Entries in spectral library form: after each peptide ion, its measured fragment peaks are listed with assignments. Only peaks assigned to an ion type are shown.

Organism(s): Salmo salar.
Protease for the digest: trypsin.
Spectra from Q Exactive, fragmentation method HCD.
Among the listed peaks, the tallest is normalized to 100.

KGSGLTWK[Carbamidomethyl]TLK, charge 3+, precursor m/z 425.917
mass=127.050, height=10 "internal-GS-18"
mass=129.102, height=100 "y1-18"
mass=130.086, height=55 "y1-17"
mass=145.061, height=10 "internal-GS"
mass=147.113, height=63 "y1"
mass=159.092, height=87 "imm(W)"
mass=169.097, height=37 "b2-17"
mass=186.124, height=27 "b2"
mass=260.197, height=12 "y2"
mass=269.161, height=6 "internal-K[Carbamidomethyl]T-18"
mass=287.172, height=15 "internal-K[Carbamidomethyl]T"
mass=313.151, height=17 "b4-17"
mass=330.177, height=13 "b4"
mass=361.244, height=23 "y3"
mass=415.266, height=11 "a5"
mass=420.244, height=6 "parent-17^3"
mass=420.576, height=9 "parent-17^3+i"
mass=443.262, height=19 "b5"
mass=473.251, height=6 "internal-TWK[Carbamidomethyl]"
mass=528.351, height=6 "y4-18"
mass=546.363, height=33 "y4"
mass=732.440, height=22 "y5"
mass=833.492, height=20 "y6"
Confidence: 0.90

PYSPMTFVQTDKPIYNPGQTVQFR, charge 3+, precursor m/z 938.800
mass=104.053, height=5 "imm(M)"
mass=120.081, height=5 "imm(F)"
mass=136.076, height=23 "imm(Y)"
mass=175.119, height=6 "y1"
mass=183.149, height=6 "internal-PI-28"
mass=185.092, height=5 "internal-SP"
mass=201.105, height=7 "internal-PM-28"
mass=211.144, height=6 "internal-PI"
mass=221.129, height=3 "internal-TF-28"
mass=228.135, height=6 "internal-VQ"
mass=229.101, height=8 "internal-PM"
mass=233.128, height=100 "a2"
mass=244.130, height=3 "internal-DK"
mass=249.122, height=3 "internal-TF"
mass=251.102, height=11 "internal-YS"
mass=261.123, height=58 "b2"
mass=322.185, height=3 "y2"
mass=330.147, height=12 "b3-18"
mass=348.155, height=42 "b3"
mass=417.180, height=4 "internal-SPMT"
mass=450.243, height=3 "y3"
mass=458.239, height=3 "y8-17^2"
mass=466.748, height=10 "y8^2"
mass=477.213, height=7 "internal-PMTF"
mass=488.247, height=3 "internal-PIYN"
mass=650.359, height=7 "y5"
mass=704.345, height=3 "internal-PMTFVQ"
mass=774.411, height=7 "y13^2"
mass=778.419, height=3 "y6"
mass=835.447, height=8 "y7"
mass=882.449, height=3 "y15^2"
mass=932.494, height=43 "y8"
mass=996.023, height=4 "y17^2"
mass=1046.532, height=11 "y9"
mass=1069.548, height=4 "y18^2"
mass=1070.046, height=8 "y18^2+i"
mass=1209.605, height=8 "y10"
mass=1234.115, height=6 "y21^2"
mass=1277.628, height=7 "y22^2"
mass=1419.744, height=19 "y12"
mass=1547.803, height=3 "y13"
mass=1548.810, height=5 "y13+i"
Confidence: 0.99

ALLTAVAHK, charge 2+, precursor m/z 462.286
mass=110.071, height=38 "imm(H)"
mass=129.102, height=33 "y1-18"
mass=130.086, height=16 "y1-17"
mass=145.097, height=15 "internal-TA-28"
mass=147.112, height=22 "y1"
mass=157.133, height=100 "a2"
mass=173.092, height=9 "internal-TA"
mass=185.128, height=60 "b2"
mass=187.143, height=25 "internal-LT-28"
mass=197.129, height=5 "internal-LT-18"
mass=209.102, height=14 "internal-AH"
mass=215.139, height=22 "internal-LT"
mass=266.161, height=14 "y2-18"
mass=284.171, height=23 "y2"
mass=355.207, height=11 "y3"
mass=370.227, height=7 "y7^2"
mass=454.274, height=9 "y4"
mass=525.313, height=19 "y5"
mass=626.362, height=42 "y6"
mass=721.429, height=7 "y7-18"
mass=739.446, height=31 "y7"
Confidence: 0.99

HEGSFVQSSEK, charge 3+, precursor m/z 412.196
mass=101.071, height=26 "imm(Q)"
mass=102.055, height=15 "imm(E)"
mass=110.072, height=41 "imm(H)"
mass=120.081, height=100 "imm(F)"
mass=129.102, height=53 "y1-18"
mass=130.086, height=27 "y1-17"
mass=147.113, height=53 "y1"
mass=258.144, height=15 "y2-18"
mass=267.109, height=34 "b2"
mass=276.156, height=10 "y2"
mass=306.122, height=6 "b3-18"
mass=324.130, height=7 "b3"
mass=363.188, height=11 "y3"
mass=393.151, height=21 "b4-18"
mass=450.219, height=35 "y4"
mass=530.233, height=19 "a5"
mass=540.220, height=38 "b5-18"
mass=558.231, height=47 "b5"
mass=560.269, height=16 "y5-18"
mass=561.251, height=35 "y5-17"
mass=578.278, height=18 "y5"
mass=657.295, height=8 "b6"
Confidence: 0.99